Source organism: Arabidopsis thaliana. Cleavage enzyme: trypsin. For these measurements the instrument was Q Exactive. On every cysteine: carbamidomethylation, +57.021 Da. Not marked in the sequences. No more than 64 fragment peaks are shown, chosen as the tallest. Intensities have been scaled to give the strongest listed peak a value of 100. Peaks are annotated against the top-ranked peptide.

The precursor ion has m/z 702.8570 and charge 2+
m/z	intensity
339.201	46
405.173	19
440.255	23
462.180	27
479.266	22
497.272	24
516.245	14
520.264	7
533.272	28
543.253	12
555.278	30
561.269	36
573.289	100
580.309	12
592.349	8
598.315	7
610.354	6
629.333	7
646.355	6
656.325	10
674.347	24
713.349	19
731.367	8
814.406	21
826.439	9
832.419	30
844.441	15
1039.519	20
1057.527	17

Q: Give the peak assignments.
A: {"573.289": "y5", "339.201": "internal PQL", "561.269": "b5", "832.419": "b8", "555.278": "y5-H2O", "533.272": "a5", "674.347": "b6", "814.406": "b8-H2O", "1039.519": "b10-H2O", "713.349": "b7-H2O", "405.173": "b3", "1057.527": "b10", "844.441": "y8", "543.253": "b5-H2O", "656.325": "y6-H2O", "826.439": "y8-H2O", "731.367": "b7", "646.355": "a6"}

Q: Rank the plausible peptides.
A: FEQGVIGTPQLTD, probability 99%

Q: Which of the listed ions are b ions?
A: b3, b5, b6, b7, b8 and b10.